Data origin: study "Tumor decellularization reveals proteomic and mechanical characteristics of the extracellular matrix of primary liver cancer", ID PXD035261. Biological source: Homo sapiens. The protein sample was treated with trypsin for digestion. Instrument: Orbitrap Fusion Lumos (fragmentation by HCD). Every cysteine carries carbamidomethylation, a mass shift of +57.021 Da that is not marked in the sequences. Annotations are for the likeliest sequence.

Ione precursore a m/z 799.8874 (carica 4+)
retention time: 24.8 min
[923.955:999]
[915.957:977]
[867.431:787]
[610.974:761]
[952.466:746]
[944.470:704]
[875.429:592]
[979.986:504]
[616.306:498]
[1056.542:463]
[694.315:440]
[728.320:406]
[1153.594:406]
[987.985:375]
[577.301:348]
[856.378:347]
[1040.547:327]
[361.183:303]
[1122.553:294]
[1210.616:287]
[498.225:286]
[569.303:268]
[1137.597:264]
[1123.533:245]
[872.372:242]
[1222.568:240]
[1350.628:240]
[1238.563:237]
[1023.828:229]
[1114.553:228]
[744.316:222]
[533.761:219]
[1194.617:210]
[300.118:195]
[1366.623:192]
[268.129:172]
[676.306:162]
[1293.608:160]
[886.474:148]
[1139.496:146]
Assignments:
268.129  GPP[Oxidation] internal
300.118  P[Oxidation]GE internal
361.183  y3
577.301  y11^2+
616.306  y20^3+
856.378  b10
875.429  y19^2+
886.474  y8
923.955  y20^2+
952.466  y21^2+
987.985  y22^2+
1056.542  y10
1122.553  y25^2+
1153.594  y11
1210.616  y12
1222.568  b14
1293.608  b15
1350.628  b16
Candidates, best first: {"GAP[Oxidation]GEKGEGGPP[Oxidation]GVAGPP[Oxidation]GGSGPAGPP[Oxidation]GP[Oxidation]QGVKGER": 0.25}